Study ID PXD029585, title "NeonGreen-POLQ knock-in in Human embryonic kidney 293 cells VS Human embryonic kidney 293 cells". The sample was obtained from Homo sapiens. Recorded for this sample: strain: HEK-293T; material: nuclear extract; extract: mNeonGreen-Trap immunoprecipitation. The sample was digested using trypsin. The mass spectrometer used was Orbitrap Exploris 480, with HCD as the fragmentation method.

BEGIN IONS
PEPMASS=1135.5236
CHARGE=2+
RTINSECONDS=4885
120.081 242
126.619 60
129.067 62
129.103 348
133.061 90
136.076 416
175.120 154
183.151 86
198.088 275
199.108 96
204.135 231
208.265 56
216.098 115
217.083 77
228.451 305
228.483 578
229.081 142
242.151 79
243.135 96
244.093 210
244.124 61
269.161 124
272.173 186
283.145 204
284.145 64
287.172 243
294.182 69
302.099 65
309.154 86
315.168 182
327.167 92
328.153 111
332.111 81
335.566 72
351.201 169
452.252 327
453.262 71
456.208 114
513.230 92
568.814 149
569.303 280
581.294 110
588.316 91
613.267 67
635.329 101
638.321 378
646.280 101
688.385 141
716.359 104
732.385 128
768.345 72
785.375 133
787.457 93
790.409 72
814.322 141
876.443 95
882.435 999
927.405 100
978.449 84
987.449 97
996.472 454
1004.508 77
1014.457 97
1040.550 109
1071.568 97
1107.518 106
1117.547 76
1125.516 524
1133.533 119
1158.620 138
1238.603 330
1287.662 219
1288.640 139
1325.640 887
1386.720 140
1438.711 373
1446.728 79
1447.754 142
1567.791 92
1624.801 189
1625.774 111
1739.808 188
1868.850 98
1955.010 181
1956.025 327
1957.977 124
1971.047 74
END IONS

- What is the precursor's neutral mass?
  It comes to 2269.033 Da, via (m/z − 1.00728) × 2.

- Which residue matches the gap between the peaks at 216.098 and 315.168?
  The gap equals 99.070 and corresponds to valine (V), which has a residue mass of 99.068.

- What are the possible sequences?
  1. GTGVSEDGELSIENPFGETFGK (firm, 99%)

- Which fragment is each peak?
  y2 204.14
y3 351.20
y4 452.25
y5 581.29
y6 638.32
y7 785.38
y8 882.44
y9 996.47
y10 1125.52
y11 1238.60
y12 1325.64
y13 1438.71
y14 1567.79
y15 1624.80
y16 1739.81
y17 1868.85
y18²⁺ 978.45
b3 216.10
b4 315.17
b7 646.28
y1-H2O 129.10
y7-NH3 768.35
y10-H2O 1107.52
b3-H2O 198.09
b6-H2O 513.23
b9-H2O 814.32
b10-H2O 927.41
b11-H2O 1014.46
a4 287.17
internal SE 217.08
internal EL 243.14
internal EN 244.09
internal EDG 302.10
internal SED 332.11
immonium F 120.08

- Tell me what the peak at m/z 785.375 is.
  m/z 785.375, ion y7, the last 7 residues (FGETFGK), charge 1+.